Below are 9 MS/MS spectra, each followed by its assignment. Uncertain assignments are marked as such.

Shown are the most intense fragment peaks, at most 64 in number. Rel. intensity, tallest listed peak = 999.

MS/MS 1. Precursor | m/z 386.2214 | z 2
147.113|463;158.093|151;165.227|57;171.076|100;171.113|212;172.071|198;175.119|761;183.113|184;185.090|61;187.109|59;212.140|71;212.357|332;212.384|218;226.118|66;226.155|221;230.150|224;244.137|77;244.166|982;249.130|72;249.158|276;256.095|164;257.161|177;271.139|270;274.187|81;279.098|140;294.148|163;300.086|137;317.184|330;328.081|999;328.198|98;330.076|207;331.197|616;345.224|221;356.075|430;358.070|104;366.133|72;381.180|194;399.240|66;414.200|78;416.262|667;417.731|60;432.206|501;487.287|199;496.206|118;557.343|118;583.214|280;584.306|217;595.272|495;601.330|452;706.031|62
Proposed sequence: GINGVSPK
Confidence: probable
Modifications: none | Theoretical neutral mass: 770.4287 Da | From protein: Large ribosomal subunit protein uL30 (RPL7, P18124) | Precursor neutral mass: 770.428 Da
Fragment annotation: 147.113: y1, 244.166: y2, 331.197: y3, 487.287: y5, 601.330: y6, 171.113: b2, 226.155: y2-H2O, 584.306: y6-NH3, 257.161: a3, 271.139: internal NGV

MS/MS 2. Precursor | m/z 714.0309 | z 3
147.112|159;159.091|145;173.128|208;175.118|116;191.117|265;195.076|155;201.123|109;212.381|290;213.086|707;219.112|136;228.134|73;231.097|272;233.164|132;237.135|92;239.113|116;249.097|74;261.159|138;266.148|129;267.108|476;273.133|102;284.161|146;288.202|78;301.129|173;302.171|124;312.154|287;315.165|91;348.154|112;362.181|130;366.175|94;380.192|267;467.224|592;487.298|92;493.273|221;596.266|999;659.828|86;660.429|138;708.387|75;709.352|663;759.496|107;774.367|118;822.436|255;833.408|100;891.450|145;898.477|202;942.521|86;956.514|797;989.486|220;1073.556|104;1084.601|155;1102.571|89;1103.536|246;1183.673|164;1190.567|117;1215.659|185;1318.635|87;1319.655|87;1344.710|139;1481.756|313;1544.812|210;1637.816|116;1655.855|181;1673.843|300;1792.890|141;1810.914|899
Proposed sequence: RMVELKEMVSDVDLSFNK
Confidence: uncertain
Precursor neutral mass: 2139.071 Da
Fragment annotation: 147.112: y1, 261.159: y2, 362.181: y6 2+, 822.436: y7, 1318.635: b11, 659.828: b11 2+, 709.352: b12 2+

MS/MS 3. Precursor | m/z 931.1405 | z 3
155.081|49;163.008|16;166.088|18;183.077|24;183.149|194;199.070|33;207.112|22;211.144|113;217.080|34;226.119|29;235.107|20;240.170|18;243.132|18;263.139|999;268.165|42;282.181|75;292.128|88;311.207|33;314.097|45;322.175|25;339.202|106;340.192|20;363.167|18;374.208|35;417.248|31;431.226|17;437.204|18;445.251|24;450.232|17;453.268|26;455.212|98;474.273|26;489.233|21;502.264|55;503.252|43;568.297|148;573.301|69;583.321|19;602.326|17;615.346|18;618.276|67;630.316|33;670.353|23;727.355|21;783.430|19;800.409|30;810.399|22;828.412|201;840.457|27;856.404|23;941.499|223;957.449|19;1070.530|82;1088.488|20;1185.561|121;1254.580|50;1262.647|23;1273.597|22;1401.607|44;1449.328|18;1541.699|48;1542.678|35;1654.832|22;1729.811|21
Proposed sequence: DPELSLKGTQHIM[+15.9949]QAGQTLHLQC[+71.0371]R
Confidence: uncertain
Alternative assignments: GSLTRSATSWTSEAQVSAARVAEAQAR (outside chance)
More than one peptide fits the precursor and some of the fragments.
Precursor neutral mass: 2790.400 Da
Fragment annotation (top candidate): 727.355: y5, 455.212: b4, 783.430: b7, 840.457: b8, 941.499: b9, 437.204: b4-H2O

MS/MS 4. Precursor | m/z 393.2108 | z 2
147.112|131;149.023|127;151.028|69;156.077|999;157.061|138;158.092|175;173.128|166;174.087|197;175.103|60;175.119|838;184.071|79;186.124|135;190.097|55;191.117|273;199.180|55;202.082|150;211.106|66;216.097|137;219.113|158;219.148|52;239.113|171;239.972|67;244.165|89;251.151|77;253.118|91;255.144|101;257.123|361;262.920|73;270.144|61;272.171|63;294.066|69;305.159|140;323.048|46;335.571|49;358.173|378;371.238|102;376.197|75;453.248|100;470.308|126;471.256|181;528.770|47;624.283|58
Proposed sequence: no peptide assigned
Precursor neutral mass: 784.407 Da

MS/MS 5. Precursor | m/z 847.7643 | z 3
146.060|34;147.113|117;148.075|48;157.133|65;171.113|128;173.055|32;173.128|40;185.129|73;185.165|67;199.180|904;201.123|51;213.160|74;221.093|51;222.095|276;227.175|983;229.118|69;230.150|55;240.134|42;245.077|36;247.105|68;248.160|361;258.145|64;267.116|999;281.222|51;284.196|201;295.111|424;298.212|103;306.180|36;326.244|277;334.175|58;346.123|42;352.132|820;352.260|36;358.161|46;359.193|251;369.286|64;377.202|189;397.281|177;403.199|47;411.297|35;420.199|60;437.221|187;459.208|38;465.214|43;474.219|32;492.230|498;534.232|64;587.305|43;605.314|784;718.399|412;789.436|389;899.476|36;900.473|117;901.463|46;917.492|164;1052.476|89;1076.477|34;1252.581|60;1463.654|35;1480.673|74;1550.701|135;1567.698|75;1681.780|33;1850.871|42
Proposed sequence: none found
Precursor neutral mass: 2540.271 Da

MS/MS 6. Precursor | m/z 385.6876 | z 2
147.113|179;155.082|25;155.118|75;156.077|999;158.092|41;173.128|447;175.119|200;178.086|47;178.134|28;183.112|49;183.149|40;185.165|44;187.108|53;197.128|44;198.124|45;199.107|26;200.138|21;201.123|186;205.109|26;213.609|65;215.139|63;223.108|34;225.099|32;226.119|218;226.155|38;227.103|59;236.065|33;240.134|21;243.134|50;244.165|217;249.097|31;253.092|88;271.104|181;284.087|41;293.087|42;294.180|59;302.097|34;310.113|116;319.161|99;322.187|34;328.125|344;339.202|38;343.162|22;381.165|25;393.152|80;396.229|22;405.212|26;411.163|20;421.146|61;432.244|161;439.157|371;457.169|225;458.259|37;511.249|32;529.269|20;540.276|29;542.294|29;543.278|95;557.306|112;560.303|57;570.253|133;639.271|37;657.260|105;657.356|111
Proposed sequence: not identified
Precursor neutral mass: 769.361 Da

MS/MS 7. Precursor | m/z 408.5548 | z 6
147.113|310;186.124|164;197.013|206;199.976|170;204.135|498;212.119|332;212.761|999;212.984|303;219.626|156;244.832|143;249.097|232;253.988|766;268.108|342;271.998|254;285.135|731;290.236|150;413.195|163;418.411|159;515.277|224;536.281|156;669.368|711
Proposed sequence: no reliable match
Precursor neutral mass: 2445.285 Da

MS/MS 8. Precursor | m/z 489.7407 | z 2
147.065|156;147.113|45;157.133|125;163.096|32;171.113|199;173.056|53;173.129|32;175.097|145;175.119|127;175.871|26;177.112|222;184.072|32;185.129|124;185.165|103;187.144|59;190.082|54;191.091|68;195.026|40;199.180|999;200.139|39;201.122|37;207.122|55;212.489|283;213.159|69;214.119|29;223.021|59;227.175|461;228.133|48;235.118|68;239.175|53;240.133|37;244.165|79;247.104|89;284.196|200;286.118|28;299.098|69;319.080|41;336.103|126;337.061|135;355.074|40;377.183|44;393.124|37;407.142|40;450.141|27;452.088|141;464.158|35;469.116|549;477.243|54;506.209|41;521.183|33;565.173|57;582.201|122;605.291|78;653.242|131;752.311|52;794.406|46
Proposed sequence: no reliable match
Precursor neutral mass: 977.467 Da

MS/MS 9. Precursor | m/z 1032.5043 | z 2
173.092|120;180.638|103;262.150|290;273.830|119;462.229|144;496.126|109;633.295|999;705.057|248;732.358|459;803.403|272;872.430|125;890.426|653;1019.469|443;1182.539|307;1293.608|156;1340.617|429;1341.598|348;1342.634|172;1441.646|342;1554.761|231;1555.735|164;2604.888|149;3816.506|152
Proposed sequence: unassigned
Precursor neutral mass: 2062.994 Da

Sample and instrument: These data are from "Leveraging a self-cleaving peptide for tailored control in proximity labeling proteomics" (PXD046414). The analysed material came from Homo sapiens. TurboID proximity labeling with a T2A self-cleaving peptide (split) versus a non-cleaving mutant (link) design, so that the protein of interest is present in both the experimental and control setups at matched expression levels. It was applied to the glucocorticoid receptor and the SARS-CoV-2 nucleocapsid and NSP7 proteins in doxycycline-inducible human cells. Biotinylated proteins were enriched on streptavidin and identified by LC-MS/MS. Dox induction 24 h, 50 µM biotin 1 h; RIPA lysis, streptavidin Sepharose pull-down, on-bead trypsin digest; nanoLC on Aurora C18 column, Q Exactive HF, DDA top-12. Digestion was done with trypsin. Analysis was carried out on Q Exactive HF. Multiply charged fragments may be listed at their singly charged m/z, since the data were charge-deconvoluted.